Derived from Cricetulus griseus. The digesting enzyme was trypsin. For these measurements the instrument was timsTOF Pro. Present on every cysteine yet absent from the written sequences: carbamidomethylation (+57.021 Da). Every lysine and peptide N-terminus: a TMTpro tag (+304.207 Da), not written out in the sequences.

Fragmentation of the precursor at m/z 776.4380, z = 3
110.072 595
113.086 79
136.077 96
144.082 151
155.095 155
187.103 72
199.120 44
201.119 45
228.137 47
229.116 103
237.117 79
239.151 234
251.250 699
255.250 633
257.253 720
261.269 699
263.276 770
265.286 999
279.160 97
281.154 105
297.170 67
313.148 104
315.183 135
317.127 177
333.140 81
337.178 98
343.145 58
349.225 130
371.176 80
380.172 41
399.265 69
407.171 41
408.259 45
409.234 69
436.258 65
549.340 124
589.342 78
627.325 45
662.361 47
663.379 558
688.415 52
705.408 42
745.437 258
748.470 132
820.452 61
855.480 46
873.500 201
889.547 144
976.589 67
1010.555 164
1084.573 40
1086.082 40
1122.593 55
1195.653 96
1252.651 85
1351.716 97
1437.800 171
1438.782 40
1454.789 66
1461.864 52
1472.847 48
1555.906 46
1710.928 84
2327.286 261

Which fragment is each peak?
mz,ion
110.072,imm. H
408.259,a1
436.258,b1
549.340,b2
589.342,y5
663.379,b3
688.415,y6
745.437,y7
820.452,b13^2+
873.500,y8
889.547,b5
976.589,b6
1010.555,y9
1195.653,y11
1252.651,y12
1351.716,y13
1437.800,b11-17
1438.782,y14
1454.789,b11

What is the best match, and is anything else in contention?
- MINLISVGGQHQGVFGLPR (99%)

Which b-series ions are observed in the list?
b1, b2, b3, b5, b6, b11 and b13.

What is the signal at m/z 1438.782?
At m/z 1438.782: y14, corresponding to the last 14 residues (SVGGQHQGVFGLPR), charge 1+.

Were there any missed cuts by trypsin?
No, none.